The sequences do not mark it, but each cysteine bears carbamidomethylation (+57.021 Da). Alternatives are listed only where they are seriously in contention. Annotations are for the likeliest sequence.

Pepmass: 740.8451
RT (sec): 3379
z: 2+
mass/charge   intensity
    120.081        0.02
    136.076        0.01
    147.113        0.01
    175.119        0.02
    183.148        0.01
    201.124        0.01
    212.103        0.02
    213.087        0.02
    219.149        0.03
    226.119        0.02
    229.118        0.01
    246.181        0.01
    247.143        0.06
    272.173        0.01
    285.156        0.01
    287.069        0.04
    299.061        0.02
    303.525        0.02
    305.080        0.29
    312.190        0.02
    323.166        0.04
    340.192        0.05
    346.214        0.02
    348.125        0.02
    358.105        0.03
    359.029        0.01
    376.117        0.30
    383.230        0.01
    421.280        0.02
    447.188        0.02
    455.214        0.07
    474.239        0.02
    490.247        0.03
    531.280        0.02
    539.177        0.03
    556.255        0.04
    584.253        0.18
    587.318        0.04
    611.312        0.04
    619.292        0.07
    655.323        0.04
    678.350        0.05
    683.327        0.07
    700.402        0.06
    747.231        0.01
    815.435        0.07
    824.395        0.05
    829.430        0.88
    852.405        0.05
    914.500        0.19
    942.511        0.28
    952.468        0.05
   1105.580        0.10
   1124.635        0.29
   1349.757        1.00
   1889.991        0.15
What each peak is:
y1 +K	147.113
y2 +V	246.181
y4 +DE	490.247
y5 +E	619.292
y7 +PL	829.430
y8 +I	942.511
y9 +Y	1105.580
b2 +(+27.99)-EM(+15.99)	305.080
b3 +A	376.117
b4 +Y	539.177
b2-H2O	287.069
b3-H2O	358.105
a3	348.125
internal EV-CO	201.124
internal EV	229.118
internal PLED	455.214
internal PLEDE	584.253
internal PLEDEV	683.327
Y immonium	136.076
ID: (+27.99)-EM(+15.99)AYIPLEDEVK
Estimated confidence: good
Modified residues: formylation on the N-terminus and oxidation on M2 | Chemical formula: C65H101N13O24S | Monoisotopic mass: 1479.6803 Da | Precursor error: -3.1 ppm | Backbone bonds with an ion: 8 of 11 | Measured neutral mass: 1479.676 Da

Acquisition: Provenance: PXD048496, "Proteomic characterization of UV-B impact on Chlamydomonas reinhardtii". Source species: Chlamydomonas reinhardtii. Conditions of this sample: material: cells, membrane-enriched pellet; treatment: control (UV-B blocked); time: 16 h; medium: High Salt Medium. Digest: trypsin. The experiment used Q Exactive HF as its mass spectrometer.